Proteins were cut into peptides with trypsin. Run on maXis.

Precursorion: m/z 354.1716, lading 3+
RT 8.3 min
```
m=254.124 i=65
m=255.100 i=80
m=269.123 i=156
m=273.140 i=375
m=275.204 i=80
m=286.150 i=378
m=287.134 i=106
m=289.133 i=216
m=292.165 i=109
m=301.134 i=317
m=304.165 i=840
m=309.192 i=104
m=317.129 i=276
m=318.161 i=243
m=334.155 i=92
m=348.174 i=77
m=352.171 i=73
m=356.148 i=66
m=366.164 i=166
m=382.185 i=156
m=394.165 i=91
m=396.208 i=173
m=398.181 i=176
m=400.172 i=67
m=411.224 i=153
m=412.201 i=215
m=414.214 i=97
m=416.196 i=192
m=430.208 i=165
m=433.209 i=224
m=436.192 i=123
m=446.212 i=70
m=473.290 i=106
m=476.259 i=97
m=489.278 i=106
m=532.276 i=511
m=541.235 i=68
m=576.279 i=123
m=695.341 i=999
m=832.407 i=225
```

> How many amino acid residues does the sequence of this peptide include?
Peptide length = 8 residues.

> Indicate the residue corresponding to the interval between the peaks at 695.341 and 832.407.
Subtraction gives 137.066, which matches the residue mass of histidine (H) (137.059).

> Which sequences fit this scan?
1) MPHYVEER	99%

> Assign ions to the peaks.
695.34 -> y5, 304.17 -> y2, 532.28 -> y4, 286.15 -> y2-H2O, 273.14 -> internal HY-CO, 301.13 -> internal HY, 832.41 -> y6, 433.21 -> y3, 366.16 -> b3, 287.13 -> y2-NH3, 348.17 -> y5 2+

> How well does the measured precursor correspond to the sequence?
Calculated m/z: 354.1675; error: +11.5 ppm.

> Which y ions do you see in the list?
y2, y3, y4, y5 and y6.

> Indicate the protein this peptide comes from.
Uncharacterized protein (LOC123401180, A0A287UQV6), residues 407 to 414 (not unique: other genes encoding it, 1).